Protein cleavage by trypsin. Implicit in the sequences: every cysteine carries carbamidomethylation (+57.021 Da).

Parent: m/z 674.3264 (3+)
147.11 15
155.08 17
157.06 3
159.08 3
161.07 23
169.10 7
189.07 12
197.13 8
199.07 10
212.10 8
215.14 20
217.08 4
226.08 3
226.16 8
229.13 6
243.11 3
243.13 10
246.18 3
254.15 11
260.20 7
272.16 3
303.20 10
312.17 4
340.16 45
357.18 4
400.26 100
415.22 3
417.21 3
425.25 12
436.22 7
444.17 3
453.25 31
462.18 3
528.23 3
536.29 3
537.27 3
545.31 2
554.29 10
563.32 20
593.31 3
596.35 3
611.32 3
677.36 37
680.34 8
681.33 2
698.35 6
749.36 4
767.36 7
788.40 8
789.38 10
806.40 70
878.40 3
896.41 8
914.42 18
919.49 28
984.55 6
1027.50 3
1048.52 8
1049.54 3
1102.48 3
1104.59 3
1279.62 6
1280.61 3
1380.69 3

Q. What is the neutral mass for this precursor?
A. 2019.957 Da. Working: subtract the proton mass 1.00728 from the m/z, then multiply by 3.

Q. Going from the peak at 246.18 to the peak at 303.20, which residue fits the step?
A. The distance between the peaks is 57.02, which fits the residue mass of glycine (G), 57.02.

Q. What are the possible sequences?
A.
1. GMPGGQITGSSEIENYPGVK (prob. 99%)

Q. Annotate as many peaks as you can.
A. 400.26 (y(4)), 806.40 (y(7)), 340.16 (int(PGGQ)), 677.36 (y(6)), 453.25 (int(PGGQI)), 919.49 (y(8)), 161.07 (a(2)), 215.14 (int(IT)), 563.32 (y(5)), 155.08 (int(PG)), 147.11 (y(1)), 189.07 (b(2)), 254.15 (int(PGV)), 199.07 (int(SE-H2O)), 789.38 (y(7)-NH3), 554.29 (int(PGGQIT)), 243.13 (int(EI)), 303.20 (y(3)), 197.13 (int(IT-H2O)), 788.40 (y(7)-H2O), 1048.52 (y(9)), 212.10 (int(PGG)), 1279.62 (y(12)), 217.08 (int(SE)), 243.11 (int(GGQ)), 417.21 (int(YPGV)), 1102.48 (b(12)), 159.08 (int(TG)), 272.16 (int(ITG)), 246.18 (y(2)), 528.23 (b(6))

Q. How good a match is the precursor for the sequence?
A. The calculated m/z equals 674.3263; accordingly, the error equals +0.1 ppm.